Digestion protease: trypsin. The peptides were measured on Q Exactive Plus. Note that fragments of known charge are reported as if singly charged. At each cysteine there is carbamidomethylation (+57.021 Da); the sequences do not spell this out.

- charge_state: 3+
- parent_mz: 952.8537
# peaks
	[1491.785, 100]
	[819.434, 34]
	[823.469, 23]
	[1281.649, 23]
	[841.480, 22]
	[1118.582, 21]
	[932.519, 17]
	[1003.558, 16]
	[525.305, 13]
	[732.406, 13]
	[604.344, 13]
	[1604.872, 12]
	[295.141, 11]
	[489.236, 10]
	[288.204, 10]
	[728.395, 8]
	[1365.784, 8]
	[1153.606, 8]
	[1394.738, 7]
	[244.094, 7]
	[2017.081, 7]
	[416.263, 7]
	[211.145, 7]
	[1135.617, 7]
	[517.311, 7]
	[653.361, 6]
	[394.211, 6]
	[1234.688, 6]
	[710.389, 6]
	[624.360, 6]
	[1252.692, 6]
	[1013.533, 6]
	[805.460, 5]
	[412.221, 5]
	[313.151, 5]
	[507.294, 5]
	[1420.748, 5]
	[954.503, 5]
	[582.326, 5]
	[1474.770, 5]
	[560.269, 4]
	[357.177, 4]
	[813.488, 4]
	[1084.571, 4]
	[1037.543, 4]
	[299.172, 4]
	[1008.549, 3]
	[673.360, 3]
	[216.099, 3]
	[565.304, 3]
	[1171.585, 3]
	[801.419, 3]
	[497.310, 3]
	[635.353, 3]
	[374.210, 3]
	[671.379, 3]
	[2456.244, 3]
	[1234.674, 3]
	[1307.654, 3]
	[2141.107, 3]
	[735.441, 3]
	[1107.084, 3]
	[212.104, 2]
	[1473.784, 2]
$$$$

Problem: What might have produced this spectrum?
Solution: QGITTVAGIPGGTVLPLYDALSQSTQIR - high, 98%

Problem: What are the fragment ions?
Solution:
int(IP)	211.145
int(PGG)	212.104
int(SQ)	216.099
y2	288.204
b3	299.172
int(PGGT)	313.151
int(PLY)	374.210
int(PGGTV)	412.221
y3	416.263
int(PLYD)	489.236
y4	517.311
int(PGGTVL)	525.305
b6-18	582.326
y5	604.344
b7-18	653.361
b7	671.379
int(PLYDAL)	673.360
b8-18	710.389
b8	728.395
y6	732.406
y7-18	801.419
a9	813.488
y7	819.434
b9-18	823.469
b9	841.480
y8	932.519
y9	1003.558
y19^2	1008.549
y10	1118.582
b13-18	1135.617
b14-18	1234.674
b14	1252.692
y11	1281.649
b15	1365.784
y12	1394.738
y13-18	1473.784
y13-17	1474.770
y13	1491.785
y14	1604.872